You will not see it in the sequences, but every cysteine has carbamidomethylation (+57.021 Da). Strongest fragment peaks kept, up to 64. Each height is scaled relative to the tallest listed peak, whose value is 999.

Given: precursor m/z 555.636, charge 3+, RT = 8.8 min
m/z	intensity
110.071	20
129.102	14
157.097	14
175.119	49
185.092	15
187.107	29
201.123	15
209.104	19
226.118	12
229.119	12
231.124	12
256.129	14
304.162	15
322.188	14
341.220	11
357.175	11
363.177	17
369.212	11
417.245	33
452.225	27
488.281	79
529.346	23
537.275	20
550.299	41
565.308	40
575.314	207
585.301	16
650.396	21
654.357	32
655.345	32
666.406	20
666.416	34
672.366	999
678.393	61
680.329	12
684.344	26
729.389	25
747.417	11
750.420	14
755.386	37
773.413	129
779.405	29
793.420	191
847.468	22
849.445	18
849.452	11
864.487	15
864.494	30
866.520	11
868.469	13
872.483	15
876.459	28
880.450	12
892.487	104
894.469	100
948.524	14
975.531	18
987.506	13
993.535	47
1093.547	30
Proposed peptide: DKHALLDVTPSAIER
Confidence in the match: high
Next best: none
Modified residues: none | Formula: C72H121N21O24 | Monoisotopic mass: 1663.8893 Da | Intensity explained: 78% | Residues whose order the peaks leave open: D1-A4
Peak assignments:
110.071	20	imm H
129.102	14	unassigned
157.097	14	PS-CO internal
175.119	49	y1+
185.092	15	PS internal
187.107	29	unassigned
201.123	15	VT internal
209.104	19	HA internal
226.118	12	b2-H2O+
229.119	12	LD internal
231.124	12	unassigned
256.129	14	PSA internal
304.162	15	y2+
322.188	14	HAL internal
341.220	11	unassigned
357.175	11	TPSA internal
363.177	17	b3-H2O+
369.212	11	PSAI internal
417.245	33	y3+
452.225	27	b4+
488.281	79	y4+
529.346	23	unassigned
537.275	20	unassigned
550.299	41	unassigned
565.308	40	b5+
575.314	207	y5+
585.301	16	unassigned
650.396	21	a6+
654.357	32	y6-H2O+
655.345	32	y6-NH3+
666.406	20	unassigned
666.416	34	unassigned
672.366	999	y6+
678.393	61	b6+
680.329	12	unassigned
684.344	26	unassigned
729.389	25	unassigned
747.417	11	unassigned
750.420	14	unassigned
755.386	37	unassigned
773.413	129	y7+
779.405	29	unassigned
793.420	191	b7+
847.468	22	unassigned
849.445	18	unassigned
849.452	11	unassigned
864.487	15	unassigned
864.494	30	a8+
866.520	11	unassigned
868.469	13	unassigned
872.483	15	y8+
876.459	28	unassigned
880.450	12	unassigned
892.487	104	b8+
894.469	100	unassigned
948.524	14	unassigned
975.531	18	b9-H2O+
987.506	13	y9+
993.535	47	b9+
1093.547	30	unassigned

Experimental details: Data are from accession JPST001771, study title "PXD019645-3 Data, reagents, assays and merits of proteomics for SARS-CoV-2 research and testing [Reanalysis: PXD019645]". Conditions of this sample: material: cells. enzyme=trypsin. Measured on Orbitrap Fusion Lumos.